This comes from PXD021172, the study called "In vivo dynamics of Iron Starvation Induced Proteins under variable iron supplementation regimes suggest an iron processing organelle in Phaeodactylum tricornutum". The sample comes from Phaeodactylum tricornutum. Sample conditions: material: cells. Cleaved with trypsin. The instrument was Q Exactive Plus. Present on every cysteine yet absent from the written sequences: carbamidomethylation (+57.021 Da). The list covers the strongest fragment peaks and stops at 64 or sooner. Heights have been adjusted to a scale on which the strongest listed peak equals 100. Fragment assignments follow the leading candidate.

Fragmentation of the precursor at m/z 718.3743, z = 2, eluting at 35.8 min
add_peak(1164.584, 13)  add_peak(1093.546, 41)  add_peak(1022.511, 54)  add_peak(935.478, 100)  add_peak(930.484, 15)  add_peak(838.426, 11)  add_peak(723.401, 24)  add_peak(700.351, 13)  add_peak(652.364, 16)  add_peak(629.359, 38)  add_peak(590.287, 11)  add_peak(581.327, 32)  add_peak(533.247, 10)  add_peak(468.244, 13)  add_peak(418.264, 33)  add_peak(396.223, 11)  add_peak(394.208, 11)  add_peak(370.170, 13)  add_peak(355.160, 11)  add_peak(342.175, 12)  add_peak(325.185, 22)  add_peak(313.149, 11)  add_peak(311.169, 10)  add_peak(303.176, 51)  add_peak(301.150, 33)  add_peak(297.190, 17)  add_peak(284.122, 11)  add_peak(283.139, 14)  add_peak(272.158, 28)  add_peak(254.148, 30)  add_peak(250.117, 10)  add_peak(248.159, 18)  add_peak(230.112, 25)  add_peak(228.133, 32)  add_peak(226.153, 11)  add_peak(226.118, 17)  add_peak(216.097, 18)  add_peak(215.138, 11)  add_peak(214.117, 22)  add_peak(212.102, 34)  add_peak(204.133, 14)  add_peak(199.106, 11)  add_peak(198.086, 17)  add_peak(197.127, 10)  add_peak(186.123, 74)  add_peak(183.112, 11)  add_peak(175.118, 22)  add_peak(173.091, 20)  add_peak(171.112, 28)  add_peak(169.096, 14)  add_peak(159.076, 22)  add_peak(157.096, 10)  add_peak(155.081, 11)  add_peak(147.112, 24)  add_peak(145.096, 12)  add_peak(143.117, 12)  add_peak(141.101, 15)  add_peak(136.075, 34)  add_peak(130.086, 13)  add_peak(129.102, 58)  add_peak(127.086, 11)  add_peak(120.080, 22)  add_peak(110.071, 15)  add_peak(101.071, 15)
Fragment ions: {"935.478": "y9", "129.102": "y1-18", "1022.511": "y10", "1093.546": "y11", "212.102": "int GTA-18", "136.075": "immonium Y", "418.264": "y4", "301.150": "int GTAA", "581.327": "y5", "254.148": "b3-18", "272.158": "b3", "171.112": "b2", "230.112": "int GTA", "147.112": "y1", "723.401": "y7", "325.185": "b4-18", "248.159": "y2", "652.364": "y6", "130.086": "y1-17", "468.244": "y9^2+", "1164.584": "y12", "143.117": "a2", "284.122": "int PDA", "355.160": "int PDAA", "838.426": "y8", "396.223": "b5-18"}
Hits:
1. IGTAASPDAAYGLTK, probability 0.99
Modified residues: none; Chemical formula: C63H102N16O22; Calculated mass: 1434.7355 Da; Matched intensity: 52%; Backbone bonds with an ion: 12 of 14; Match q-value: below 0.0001; Taxon: Phaeodactylum tricornutum; Measured neutral mass: 1434.734 Da; Order not shown by the fragments: I1-G2, G12-L13